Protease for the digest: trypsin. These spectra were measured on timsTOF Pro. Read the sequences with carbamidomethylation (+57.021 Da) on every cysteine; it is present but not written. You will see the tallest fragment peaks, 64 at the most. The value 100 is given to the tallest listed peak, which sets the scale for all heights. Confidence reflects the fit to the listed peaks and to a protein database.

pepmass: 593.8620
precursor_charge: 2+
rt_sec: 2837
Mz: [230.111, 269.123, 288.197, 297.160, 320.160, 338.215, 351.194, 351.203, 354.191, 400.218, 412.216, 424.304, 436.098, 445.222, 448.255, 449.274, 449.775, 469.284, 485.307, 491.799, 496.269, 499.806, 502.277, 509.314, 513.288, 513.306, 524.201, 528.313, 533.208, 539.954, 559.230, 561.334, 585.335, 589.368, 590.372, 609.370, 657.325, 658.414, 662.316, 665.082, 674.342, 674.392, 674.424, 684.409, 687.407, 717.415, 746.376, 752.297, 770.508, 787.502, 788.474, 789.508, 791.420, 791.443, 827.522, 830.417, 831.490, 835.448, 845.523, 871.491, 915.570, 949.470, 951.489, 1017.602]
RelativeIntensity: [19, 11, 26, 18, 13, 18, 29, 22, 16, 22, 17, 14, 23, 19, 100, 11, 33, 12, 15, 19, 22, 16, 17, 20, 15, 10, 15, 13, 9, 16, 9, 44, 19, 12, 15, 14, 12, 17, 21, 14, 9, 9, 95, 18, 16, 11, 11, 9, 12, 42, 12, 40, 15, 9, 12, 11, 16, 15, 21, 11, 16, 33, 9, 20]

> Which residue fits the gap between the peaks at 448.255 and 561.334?
Gap 113.079: leucine or isoleucine (L/I), residue mass 113.084.

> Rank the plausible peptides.
LGTQILLPFGK (confidence 0.99)

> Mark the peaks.
351.20 (y3) | 400.22 (b4) | 448.26 (y4) | 449.78 (y8-NH3 2+) | 485.31 (a5) | 496.27 (b5-NH3) | 499.81 (y9-H2O 2+) | 513.31 (b5) | 528.31 (y10-H2O 2+) | 561.33 (y5) | 609.37 (b6-NH3) | 674.42 (y6) | 787.50 (y7) | 915.57 (y8)

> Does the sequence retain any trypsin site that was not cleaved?
No site was missed.